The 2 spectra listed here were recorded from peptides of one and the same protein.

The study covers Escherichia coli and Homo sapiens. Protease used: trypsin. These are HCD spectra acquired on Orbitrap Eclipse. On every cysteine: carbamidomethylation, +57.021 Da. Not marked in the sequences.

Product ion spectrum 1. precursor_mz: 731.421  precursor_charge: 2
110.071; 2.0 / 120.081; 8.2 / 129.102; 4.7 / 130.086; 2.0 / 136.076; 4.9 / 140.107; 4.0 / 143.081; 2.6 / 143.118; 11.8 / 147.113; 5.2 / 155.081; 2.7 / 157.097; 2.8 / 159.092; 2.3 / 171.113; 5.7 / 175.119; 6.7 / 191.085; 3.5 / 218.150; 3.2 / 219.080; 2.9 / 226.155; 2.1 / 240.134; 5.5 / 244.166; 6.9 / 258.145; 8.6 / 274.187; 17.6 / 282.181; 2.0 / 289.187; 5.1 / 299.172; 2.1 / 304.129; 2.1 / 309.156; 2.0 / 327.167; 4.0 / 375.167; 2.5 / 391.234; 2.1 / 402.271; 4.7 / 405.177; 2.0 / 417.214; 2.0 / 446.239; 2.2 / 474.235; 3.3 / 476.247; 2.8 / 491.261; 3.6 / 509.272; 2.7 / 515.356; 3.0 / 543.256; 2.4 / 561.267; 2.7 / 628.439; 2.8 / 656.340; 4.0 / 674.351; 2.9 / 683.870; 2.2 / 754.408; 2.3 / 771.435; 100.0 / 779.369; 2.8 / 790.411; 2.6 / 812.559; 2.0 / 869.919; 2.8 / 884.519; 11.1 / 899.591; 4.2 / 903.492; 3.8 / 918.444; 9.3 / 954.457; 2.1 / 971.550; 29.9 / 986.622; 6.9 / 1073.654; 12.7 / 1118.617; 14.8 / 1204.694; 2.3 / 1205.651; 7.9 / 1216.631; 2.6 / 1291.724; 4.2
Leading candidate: GISMSSSK[Propionyl]LLLAAK
Est. probability: 90%
Alternative assignments: none
Peak labels: 147.113 (y1) | 218.150 (y2) | 289.187 (y3) | 402.271 (y4) | 515.356 (y5) | 628.439 (y6) | 812.559 (y7) | 899.591 (y8) | 986.622 (y9) | 1073.654 (y10) | 1204.694 (y11) | 1291.724 (y12) | 171.113 (b2) | 258.145 (b3) | 129.102 (y1-H2O) | 130.086 (y1-NH3) | 240.134 (b3-H2O) | 143.118 (a2)

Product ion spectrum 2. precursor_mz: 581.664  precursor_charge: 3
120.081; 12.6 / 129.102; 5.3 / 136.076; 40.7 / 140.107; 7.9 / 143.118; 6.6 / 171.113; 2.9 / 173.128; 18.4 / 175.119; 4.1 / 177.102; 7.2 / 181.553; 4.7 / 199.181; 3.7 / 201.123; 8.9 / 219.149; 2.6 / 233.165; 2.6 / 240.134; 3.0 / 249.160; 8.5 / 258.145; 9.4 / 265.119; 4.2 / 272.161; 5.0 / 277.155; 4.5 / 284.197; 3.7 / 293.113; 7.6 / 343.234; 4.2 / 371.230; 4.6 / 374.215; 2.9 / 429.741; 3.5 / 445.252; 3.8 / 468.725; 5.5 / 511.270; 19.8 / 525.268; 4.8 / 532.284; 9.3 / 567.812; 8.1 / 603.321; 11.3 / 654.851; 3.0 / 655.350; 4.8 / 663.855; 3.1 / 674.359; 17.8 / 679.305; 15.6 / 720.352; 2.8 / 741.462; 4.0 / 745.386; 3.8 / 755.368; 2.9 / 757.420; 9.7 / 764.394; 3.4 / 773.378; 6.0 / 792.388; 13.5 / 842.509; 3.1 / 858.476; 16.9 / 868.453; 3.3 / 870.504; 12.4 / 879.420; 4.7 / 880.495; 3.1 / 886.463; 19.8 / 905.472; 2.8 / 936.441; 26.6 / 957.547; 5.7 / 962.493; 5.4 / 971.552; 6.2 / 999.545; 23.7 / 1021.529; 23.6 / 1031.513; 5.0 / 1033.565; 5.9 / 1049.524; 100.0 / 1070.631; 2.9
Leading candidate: SIAAATSALVK[Propionyl]AASAAQR
Est. probability: 90%
Alternative assignments: none
Peak labels: 175.119 (y1) | 374.215 (y3) | 445.252 (y4) | 532.284 (y5) | 603.321 (y6) | 674.359 (y7) | 858.476 (y8) | 429.741 (y8(2+)) | 957.547 (y9) | 1070.631 (y10) | 201.123 (b2) | 272.161 (b3) | 173.128 (a2)

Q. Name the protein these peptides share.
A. Talin-1 (TLN1, Q9Y490, Homo sapiens).